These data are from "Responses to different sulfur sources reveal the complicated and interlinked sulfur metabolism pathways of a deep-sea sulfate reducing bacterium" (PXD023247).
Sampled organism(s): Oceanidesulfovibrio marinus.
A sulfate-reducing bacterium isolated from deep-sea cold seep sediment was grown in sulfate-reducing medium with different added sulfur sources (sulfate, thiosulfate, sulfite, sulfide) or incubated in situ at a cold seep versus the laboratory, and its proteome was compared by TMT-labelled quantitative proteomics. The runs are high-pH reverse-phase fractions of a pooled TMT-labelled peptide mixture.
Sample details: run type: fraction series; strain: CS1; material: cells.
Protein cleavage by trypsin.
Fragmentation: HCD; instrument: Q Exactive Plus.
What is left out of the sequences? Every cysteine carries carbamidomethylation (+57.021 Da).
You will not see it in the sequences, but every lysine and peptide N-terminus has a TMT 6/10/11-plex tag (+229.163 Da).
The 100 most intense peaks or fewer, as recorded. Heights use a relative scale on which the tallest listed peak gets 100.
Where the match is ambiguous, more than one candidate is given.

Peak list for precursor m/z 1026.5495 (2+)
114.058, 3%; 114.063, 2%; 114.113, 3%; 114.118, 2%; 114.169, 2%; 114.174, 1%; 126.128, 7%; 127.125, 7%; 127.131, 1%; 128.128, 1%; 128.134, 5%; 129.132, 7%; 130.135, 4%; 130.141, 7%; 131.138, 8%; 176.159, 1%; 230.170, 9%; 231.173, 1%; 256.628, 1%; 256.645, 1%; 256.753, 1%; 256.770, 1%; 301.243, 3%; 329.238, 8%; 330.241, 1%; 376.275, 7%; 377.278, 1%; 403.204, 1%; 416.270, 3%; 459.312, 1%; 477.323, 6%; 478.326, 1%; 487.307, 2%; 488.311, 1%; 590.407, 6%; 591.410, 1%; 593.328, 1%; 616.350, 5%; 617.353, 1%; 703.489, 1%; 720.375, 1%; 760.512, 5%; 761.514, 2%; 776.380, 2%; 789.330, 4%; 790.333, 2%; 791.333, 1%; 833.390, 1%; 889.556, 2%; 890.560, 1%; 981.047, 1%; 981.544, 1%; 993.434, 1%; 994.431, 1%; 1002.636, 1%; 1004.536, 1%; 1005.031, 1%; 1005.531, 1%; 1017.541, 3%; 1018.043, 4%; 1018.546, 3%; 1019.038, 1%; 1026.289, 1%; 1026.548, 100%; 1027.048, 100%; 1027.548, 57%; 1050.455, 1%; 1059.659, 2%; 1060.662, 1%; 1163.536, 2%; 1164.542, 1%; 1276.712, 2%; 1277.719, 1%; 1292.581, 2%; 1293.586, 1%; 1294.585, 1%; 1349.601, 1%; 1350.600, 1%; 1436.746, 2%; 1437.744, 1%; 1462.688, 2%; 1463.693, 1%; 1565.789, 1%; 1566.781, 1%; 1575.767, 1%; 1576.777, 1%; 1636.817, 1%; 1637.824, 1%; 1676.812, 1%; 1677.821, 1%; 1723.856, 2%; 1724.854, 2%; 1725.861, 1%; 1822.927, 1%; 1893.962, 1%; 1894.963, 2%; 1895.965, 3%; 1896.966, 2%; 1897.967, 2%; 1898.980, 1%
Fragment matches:
y1 +K 376.28
y2 +T 477.32
y3 +L 590.41
y4 +I 703.49
y5 +G 760.51
y6 +E 889.56
y7 +L 1002.64
y8 +G 1059.66
y10 +GC 1276.71
y11 +C 1436.75
y12 +E 1565.79
y13 +A 1636.82
y14 +S 1723.86
b1 +V 329.24
b2 +S 416.27
b3 +A 487.31
b4 +E 616.35
b5 +C 776.38
b7 +GC 993.43
b8 +G 1050.46
b9 +L 1163.54
b10 +E 1292.58
b11 +G 1349.60
b12 +I 1462.69
b13 +L 1575.77
b14 +T 1676.81
a1 301.24
a3 459.31
precursor-H2O++ 1017.54
precursor++ 1026.55
cleaved tag 230.17
reporter 126.13
reporter 127.13
reporter 127.13
reporter 128.13
reporter 128.13
reporter 129.13
reporter 130.14
reporter 130.14
reporter 131.14
cleaved tag 13C 231.17
b1 13C 330.24
y1 13C 377.28
y2 13C 478.33
b3 13C 488.31
y3 13C 591.41
b4 13C 617.35
y5 13C 761.51
y6 13C 890.56
b7 13C 994.43
precursor-H2O++ 13C 1018.04
precursor-H2O++ 13C2 1018.55
precursor++ 13C 1027.05
precursor++ 13C2 1027.55
y8 13C 1060.66
b9 13C 1164.54
y10 13C 1277.72
b10 13C 1293.59
b10 13C2 1294.59
b11 13C 1350.60
y11 13C 1437.74
b12 13C 1463.69
y12 13C 1566.78
b13 13C 1576.78
y13 13C 1637.82
b14 13C 1677.82
y14 13C 1724.85
y14 13C2 1725.86
Proposed peptides: {"VSAECGCGLEGILTK": 0.99}
Mods: only the fixed ones
Share of listed intensity explained: 91%
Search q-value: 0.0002
Neutral mass: 2051.084 Da